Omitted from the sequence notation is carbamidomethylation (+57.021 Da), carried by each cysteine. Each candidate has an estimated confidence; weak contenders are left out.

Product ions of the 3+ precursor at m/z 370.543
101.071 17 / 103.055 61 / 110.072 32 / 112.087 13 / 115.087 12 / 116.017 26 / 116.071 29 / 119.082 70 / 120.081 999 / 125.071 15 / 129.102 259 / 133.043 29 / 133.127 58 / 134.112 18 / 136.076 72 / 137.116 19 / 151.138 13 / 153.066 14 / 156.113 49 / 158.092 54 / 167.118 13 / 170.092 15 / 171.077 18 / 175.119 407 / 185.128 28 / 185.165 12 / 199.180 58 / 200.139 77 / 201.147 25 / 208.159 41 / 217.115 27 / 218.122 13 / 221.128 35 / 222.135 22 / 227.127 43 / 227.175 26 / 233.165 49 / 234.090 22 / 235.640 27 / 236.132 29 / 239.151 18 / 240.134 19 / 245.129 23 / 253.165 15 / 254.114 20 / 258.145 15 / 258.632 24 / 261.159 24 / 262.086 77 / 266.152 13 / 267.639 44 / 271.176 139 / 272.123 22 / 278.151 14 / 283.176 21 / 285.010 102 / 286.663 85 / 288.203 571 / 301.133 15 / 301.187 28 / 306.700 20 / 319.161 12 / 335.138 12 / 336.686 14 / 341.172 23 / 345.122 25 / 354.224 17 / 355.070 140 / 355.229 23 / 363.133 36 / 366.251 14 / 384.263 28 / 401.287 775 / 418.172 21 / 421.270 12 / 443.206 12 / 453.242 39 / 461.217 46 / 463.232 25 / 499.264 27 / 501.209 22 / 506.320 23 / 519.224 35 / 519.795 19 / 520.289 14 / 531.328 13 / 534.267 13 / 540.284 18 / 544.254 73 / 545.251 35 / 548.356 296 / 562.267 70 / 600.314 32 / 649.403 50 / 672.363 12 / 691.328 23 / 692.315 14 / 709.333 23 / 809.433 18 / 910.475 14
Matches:
1. AKTCTFILR - 0.99
Matched intensity: 66%; Cleavages seen: 8 of 8; Taxon: Homo sapiens; Precursor neutral mass: 1108.607 Da
Matched peaks:
R-NH3 immonium	112.087
F immonium	120.081
C(cam) immonium	133.043
y1-NH3	158.092
y1	175.119
int. IL-CO	199.180
b2	200.139
y3^2	201.147
int. IL	227.175
int. FI-CO	233.165
int. TC-CO	234.090
int. FI	261.159
int. TC	262.086
y2-NH3	271.176
b3-H2O	283.176
y2	288.203
b3	301.187
int. TCT-H2O	345.122
int. TCT	363.133
y3-NH3	384.263
y3	401.287
b4-H2O	443.206
b4	461.217
y8^2	519.795
y4-NH3	531.328
a5	534.267
b5-H2O	544.254
y4	548.356
b5	562.267
y5	649.403
b6-H2O	691.328
b6	709.333
y6	809.433
y7	910.475

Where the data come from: Derived from Homo sapiens. Sample details: extract: whole proteome; method: triplex SILAC (light/medium/heavy), basic reversed-phase fractionation, Q Exactive; silac mix: light DMSO, medium lenalidomide 1 uM, heavy lenalidomide 10 uM; fraction: 08. enzyme=trypsin. Fragmentation mode: HCD.